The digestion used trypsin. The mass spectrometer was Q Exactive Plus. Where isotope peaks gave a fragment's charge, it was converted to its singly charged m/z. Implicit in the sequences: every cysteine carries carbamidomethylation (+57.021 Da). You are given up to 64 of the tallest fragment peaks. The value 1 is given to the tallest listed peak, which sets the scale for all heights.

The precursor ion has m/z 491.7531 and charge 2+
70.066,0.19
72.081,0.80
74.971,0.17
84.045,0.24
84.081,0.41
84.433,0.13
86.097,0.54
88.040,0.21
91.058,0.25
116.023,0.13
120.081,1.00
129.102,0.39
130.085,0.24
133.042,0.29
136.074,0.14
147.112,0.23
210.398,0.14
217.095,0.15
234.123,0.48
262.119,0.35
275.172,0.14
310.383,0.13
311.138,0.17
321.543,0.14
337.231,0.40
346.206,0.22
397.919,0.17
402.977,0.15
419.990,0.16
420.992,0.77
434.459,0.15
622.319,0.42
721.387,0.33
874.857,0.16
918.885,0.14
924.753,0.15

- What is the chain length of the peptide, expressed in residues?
  Peptide length = 8 residues.

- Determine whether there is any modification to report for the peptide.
  Modifications to report: none.

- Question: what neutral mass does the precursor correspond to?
  From (m/z − 1.00728) × 2 we get 981.492 Da.

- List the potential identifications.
  NFVFEAQK 99%

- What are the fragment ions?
  72.081 is imm. V, 84.045 is imm. E-H2O, 84.081 is imm. K-NH3, 120.081 is imm. F, 129.102 is y1-H2O, 130.085 is y1-NH3, 147.112 is y1, 234.123 is a2, 262.119 is b2, 275.172 is y2, 346.206 is y3, 622.319 is y5, 721.387 is y6

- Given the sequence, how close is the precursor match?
  m/z calculated: 491.7533. Resulting error: -0.3 ppm.

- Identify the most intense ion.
  Assignment for m/z 120.081: imm. F, i.e. the immonium ion of phenylalanine.

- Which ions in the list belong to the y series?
  y1, y2, y3, y5 and y6.

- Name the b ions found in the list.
  b2.